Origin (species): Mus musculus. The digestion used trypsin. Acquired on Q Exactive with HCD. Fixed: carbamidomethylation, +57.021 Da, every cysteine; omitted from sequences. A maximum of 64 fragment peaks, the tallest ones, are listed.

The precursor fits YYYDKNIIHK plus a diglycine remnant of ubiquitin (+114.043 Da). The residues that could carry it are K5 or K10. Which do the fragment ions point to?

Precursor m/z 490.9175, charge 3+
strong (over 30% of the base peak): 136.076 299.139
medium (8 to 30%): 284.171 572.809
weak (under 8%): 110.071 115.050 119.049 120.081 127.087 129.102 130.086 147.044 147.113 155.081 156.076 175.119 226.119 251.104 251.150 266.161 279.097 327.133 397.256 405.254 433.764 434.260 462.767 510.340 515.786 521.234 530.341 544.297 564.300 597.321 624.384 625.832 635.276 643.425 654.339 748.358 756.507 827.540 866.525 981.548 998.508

The ions y(1) at 147.113, y(2) at 284.171 and y(3) at 397.256 fit K5 and not K10. Site = K5; peptide = YYYDK(+114.04)NIIHK.

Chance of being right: 0.99
Matched peaks: 136.076 imm Y, 299.139 a(2), 284.171 y(2), 572.809 y(8)²⁺, 110.071 imm H, 147.113 y(1), 266.161 y(2)-H2O, 397.256 y(3), 981.548 y(7), 327.133 b(2), 129.102 y(1)-H2O, 654.339 y(9)²⁺, 130.086 y(1)-NH3, 624.384 y(5), 251.150 internal-IH, 433.764 y(6)²⁺, 866.525 y(6), 510.340 y(4), 564.300 y(8)-NH3²⁺, 521.234 internal-YDK(+114.04), 279.097 internal-YD, 251.104 internal-YD-CO, 635.276 internal-YDK(+114.04)N